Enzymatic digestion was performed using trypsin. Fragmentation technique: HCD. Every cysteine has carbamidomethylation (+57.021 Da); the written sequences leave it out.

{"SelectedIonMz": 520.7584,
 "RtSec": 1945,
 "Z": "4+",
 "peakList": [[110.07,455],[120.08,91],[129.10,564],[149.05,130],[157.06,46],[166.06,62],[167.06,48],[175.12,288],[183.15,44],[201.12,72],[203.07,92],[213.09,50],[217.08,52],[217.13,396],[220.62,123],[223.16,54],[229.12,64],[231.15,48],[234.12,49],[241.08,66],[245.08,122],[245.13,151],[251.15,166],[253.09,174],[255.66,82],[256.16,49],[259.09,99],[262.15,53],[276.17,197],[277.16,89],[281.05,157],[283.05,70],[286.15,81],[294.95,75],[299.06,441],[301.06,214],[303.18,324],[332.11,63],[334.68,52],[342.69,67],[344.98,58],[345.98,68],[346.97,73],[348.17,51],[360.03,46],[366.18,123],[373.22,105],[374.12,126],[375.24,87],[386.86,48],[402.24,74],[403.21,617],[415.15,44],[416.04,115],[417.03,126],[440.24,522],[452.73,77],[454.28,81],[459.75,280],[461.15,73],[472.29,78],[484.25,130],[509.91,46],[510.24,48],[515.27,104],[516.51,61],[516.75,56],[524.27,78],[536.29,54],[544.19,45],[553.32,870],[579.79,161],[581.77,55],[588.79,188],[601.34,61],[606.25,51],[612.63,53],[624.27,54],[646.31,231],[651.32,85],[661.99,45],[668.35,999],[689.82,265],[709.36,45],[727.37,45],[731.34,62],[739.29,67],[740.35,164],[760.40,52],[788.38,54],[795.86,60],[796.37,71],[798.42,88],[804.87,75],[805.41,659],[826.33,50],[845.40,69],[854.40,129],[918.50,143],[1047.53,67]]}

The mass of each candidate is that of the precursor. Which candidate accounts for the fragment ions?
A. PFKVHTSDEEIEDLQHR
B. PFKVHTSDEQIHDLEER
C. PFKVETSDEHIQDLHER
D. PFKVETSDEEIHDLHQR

D fits best.

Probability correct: 0.99
Interpreted peaks: y1 175.12, y2 303.18, y3 440.24, y3++ 220.62, y4 553.32, y4++ 277.16, y5 668.35, y5++ 334.68, y6 805.41, y6++ 403.21, y7 918.50, y7++ 459.75, y8 1047.53, y8++ 524.27, y9++ 588.79, y10++ 646.31, y11++ 689.82, y12++ 740.35, y13++ 804.87, y14++ 854.40, y15+++ 612.63, b2 245.13, b3 373.22, b4 472.29, b5 601.34, b8++ 452.73, b10++ 581.77, b13+++ 509.91, y2-NH3 286.15, y4-NH3 536.29, y5-NH3 651.32, y6-NH3 788.38, y8-H2O++ 515.27, y9-H2O++ 579.79, y12-H2O++ 731.34, y13-H2O++ 795.86, y14-H2O++ 845.40, b4-H2O 454.28, b6-H2O++ 342.69, a2 217.13, int. VE-CO 201.12, int. SD 203.07, int. DE-CO 217.08, int. IH-CO 223.16, int. VE 229.12, int. EE-H2O 241.08, int. DE 245.08, int. IH 251.15, int. HD 253.09, int. EE 259.09, int. FK 276.17, int. SDE 332.11, int. IHD 366.18, int. DEE 374.12, int. FKV 375.24, int. SDEE 461.15, imm H 110.07, imm F 120.08, b13+++ iso1 510.24